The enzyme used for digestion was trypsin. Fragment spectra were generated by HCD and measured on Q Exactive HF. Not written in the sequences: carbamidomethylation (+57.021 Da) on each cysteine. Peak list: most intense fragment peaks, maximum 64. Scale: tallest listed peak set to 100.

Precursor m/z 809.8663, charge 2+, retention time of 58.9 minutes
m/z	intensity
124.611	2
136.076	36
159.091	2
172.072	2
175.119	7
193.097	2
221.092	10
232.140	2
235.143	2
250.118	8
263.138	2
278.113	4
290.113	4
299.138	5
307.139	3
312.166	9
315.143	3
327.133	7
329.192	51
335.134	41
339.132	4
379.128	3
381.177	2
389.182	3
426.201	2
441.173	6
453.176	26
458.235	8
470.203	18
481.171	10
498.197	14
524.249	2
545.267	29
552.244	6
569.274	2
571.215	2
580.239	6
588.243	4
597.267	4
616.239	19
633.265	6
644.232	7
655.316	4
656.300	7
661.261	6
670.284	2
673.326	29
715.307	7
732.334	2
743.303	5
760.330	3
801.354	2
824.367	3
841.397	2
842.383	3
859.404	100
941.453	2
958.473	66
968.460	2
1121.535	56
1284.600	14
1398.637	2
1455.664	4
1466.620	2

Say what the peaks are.
immonium Y at 136.076, immonium W at 159.091, GN internal at 172.072, y1 at 175.119, a2 at 193.097, b2 at 221.092, y2 at 232.140, YV-CO internal at 235.143, NY-CO internal at 250.118, YV internal at 263.138, NY internal at 278.113, YY-CO internal at 299.138, a3 at 307.139, y3-NH3 at 312.166, WQ internal at 315.143, YY internal at 327.133, y3 at 329.192, b3 at 335.134, YYV internal at 426.201, NYY internal at 441.173, y4 at 458.235, a4 at 470.203, b4-NH3 at 481.171, b4 at 498.197, y5 at 545.267, a5 at 633.265, b5-NH3 at 644.232, y6-H2O at 655.316, y6-NH3 at 656.300, b5 at 661.261, y6 at 673.326, a6 at 732.334, b6-NH3 at 743.303, b6 at 760.330, parent-NH3++ at 801.354, y7-H2O at 841.397, y7-NH3 at 842.383, y7 at 859.404, y8-NH3 at 941.453, y8 at 958.473, y9 at 1121.535, y10 at 1284.600, y11 at 1398.637, y12 at 1455.664

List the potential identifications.
YGNYYVWQSEPGR
Confidence: firm

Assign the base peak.
The signal at m/z 859.404 is annotated y7: the last 7 residues (WQSEPGR), charge 1+.

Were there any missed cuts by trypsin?
Zero.

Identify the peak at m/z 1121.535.
m/z 1121.535 is y9: the last 9 residues (YVWQSEPGR), charge 1+.